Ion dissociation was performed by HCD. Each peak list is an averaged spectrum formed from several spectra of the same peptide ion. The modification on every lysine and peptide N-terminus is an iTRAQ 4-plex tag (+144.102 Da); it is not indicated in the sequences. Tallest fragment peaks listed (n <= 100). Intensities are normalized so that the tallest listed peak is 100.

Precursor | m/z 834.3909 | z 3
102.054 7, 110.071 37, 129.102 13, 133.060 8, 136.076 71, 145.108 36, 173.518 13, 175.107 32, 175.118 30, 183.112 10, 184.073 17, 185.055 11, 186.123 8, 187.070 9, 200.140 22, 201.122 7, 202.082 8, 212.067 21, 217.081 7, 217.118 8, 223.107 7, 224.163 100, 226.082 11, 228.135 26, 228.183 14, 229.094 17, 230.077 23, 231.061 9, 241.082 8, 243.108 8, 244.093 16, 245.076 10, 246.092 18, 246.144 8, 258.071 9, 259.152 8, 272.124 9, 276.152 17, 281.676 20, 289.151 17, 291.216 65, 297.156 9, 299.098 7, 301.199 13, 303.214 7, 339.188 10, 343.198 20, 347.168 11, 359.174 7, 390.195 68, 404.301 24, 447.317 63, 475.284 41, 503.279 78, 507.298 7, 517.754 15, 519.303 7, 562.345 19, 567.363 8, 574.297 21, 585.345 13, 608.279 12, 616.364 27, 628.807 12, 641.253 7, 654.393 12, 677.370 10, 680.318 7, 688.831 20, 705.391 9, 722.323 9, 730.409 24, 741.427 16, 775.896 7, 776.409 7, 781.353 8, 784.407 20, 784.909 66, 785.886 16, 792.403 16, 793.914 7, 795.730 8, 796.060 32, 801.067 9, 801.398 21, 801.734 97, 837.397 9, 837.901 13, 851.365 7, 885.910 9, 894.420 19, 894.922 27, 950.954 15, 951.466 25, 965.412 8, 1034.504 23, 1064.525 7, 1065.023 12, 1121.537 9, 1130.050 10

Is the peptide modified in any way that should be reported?
Modified: yes (phosphorylation on S7).

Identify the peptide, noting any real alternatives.
MNIINLS(+79.97)DNDINQDDDKR (99%)

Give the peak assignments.
ion	m/z
intact tag	145.11
y1	175.12
y2(2+)	224.16
b1	276.15
y3(2+)	281.68
y4(2+)	339.19
b2	390.20
y2	447.32
a3	475.28
b3	503.28
y7(2+)	517.75
y3	562.35
y8(2+)	574.30
b4	616.36
y4	677.37
y10-17(2+)	680.32
y10(2+)	688.83
b5	730.41
y5	792.40
p-98(3+)	801.73
y13-98(2+)	837.40
y13-98(2+)+i	837.90
y14-98(2+)	894.42
y14-98(2+)+i	894.92
y15-98(2+)	950.95
y15-98(2+)+i	951.47
y7	1034.50
y17-98(2+)	1064.53
y17-98(2+)+i	1065.02